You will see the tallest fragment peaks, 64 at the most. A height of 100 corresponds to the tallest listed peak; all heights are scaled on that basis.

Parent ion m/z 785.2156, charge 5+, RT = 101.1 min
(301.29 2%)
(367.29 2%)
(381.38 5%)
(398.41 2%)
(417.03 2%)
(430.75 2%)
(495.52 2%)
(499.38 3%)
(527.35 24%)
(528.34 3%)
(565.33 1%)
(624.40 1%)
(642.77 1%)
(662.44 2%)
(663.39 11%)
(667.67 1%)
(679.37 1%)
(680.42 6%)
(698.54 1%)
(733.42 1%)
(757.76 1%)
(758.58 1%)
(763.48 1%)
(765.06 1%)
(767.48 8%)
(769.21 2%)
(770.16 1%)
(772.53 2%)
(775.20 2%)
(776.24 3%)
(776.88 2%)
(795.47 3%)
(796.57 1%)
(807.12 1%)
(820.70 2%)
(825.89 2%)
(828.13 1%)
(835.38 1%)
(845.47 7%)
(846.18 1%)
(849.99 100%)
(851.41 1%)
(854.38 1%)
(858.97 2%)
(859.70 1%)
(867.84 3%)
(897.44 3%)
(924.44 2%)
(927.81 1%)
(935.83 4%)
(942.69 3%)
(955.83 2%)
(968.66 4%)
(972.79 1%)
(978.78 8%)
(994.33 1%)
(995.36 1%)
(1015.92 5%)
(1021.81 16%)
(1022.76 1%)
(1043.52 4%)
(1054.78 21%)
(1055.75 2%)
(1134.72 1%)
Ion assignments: 499.38 (a3), 527.35 (b3), 528.34 (b3 13C), 680.42 (y4-18), 795.47 (y5), 796.57 (y5 13C), 820.70 (y15^3), 845.47 (b13-18^2), 897.44 (y17^3), 935.83 (y18^3), 968.66 (b15^2), 978.78 (y19^3), 1021.81 (y20^3), 1054.78 (y21^3)
Rank 1: (tmt)-APEPHVEEDDDDELDSK(tmt)LNYK(tmt)PPPQK(tmt) 0.99
Calculated monoisotopic mass: 3921.0455 Da
Backbone bonds with an ion: 9 of 25
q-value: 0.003
Protein match: Rho GDP-dissociation inhibitor 2 (ARHGDIB, P52566)
Residues: 5-30
Species: Homo sapiens

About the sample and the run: Taxonomy: Homo sapiens. The peptides result from digestion with trypsin. Instrument = Orbitrap Fusion Lumos; fragmentation = CID. Fragment masses are of low resolution, good to about 0.5 m/z.